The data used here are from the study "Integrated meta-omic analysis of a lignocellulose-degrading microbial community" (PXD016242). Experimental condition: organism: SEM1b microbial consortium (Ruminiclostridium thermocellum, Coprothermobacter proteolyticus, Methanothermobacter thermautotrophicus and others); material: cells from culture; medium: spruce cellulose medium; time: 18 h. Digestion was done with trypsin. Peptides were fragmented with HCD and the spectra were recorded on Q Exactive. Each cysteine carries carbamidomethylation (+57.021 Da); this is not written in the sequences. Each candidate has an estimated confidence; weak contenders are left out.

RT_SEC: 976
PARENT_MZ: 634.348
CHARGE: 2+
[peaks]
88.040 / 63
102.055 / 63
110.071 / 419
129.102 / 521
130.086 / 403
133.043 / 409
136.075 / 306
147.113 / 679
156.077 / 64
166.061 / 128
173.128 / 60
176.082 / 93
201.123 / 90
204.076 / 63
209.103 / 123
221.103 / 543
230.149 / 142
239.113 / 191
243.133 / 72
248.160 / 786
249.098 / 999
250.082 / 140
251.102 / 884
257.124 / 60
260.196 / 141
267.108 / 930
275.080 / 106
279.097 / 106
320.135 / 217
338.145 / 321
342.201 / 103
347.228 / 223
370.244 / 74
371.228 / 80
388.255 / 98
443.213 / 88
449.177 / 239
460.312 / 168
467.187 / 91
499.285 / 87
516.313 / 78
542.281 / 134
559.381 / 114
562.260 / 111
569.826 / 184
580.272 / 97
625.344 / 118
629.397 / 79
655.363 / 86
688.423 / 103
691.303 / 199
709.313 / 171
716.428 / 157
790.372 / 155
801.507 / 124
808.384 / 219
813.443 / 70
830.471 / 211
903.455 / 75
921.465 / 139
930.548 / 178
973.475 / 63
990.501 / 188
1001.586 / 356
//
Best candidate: EHAELEVLVTK - 99%
Theoretical neutral mass: 1266.6820 Da | Matched intensity: 67% | Cleavages seen: 10 of 10 | Species: Acetivibrio thermocellus | Order not shown by the fragments: none
Marked peaks: [(147.113, "y1"), (248.160, "y2"), (347.228, "y3"), (460.312, "y4"), (559.381, "y5"), (688.423, "y6"), (801.507, "y7"), (930.548, "y8"), (1001.586, "y9"), (569.826, "y10 2+"), (267.108, "b2"), (338.145, "b3"), (467.187, "b4"), (580.272, "b5"), (709.313, "b6"), (808.384, "b7"), (921.465, "b8"), (129.102, "y1-H2O"), (130.086, "y1-NH3"), (230.149, "y2-H2O"), (249.098, "b2-H2O"), (320.135, "b3-H2O"), (449.177, "b4-H2O"), (562.260, "b5-H2O"), (691.303, "b6-H2O"), (790.372, "b7-H2O"), (903.455, "b8-H2O"), (102.055, "a1"), (239.113, "a2"), (625.344, "precursor-H2O 2+"), (173.128, "internal-VT-CO"), (201.123, "internal-VT"), (209.103, "internal-HA"), (243.133, "internal-EL"), (342.201, "internal-LEV"), (443.213, "internal-AELE"), (110.071, "H immonium")]